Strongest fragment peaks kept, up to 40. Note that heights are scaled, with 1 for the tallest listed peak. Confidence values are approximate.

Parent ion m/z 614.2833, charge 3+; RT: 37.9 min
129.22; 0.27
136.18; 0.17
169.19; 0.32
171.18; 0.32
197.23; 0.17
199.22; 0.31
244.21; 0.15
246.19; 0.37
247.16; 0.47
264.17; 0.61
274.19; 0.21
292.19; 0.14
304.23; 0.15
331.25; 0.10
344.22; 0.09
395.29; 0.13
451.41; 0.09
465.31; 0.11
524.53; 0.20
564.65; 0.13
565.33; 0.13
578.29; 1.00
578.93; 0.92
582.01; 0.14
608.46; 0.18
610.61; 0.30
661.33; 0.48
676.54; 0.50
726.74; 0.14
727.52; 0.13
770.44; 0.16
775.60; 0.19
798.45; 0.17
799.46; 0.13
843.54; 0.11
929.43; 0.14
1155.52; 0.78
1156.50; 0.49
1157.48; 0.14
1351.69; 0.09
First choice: QYPTPVPEMHPMEER, probability 99%
Modified residues: none
Monoisotopic mass: 1839.8284 Da
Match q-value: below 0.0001
Source protein: RIKEN cDNA 2900026A02 gene (2900026A02Rik, A0A1B0GR85)
Residues: 693-707
Protein's organism: Mus musculus
Interpreted peaks: 578.29 y9²⁺; 1155.52 y9; 264.17 a2; 676.54 y11²⁺; 1156.50 y9 iso1; 661.33 y5; 274.19 b2-H2O; 775.60 y13²⁺; 608.46 parent-H2O³⁺; 798.45 y6; 136.18 Y immonium; 304.23 y2; 726.74 y12²⁺; 929.43 y7; 582.01 b10-H2O²⁺; 292.19 b2; 465.31 y7²⁺; 331.25 y5²⁺; 1351.69 y11; 451.41 y11³⁺

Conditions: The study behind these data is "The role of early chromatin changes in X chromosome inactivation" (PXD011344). The sample comes from Mus musculus. Digest: trypsin. The spectra come from Orbitrap Fusion, and fragmentation was by HCD. Fragment m/z values are accurate only to about 0.5.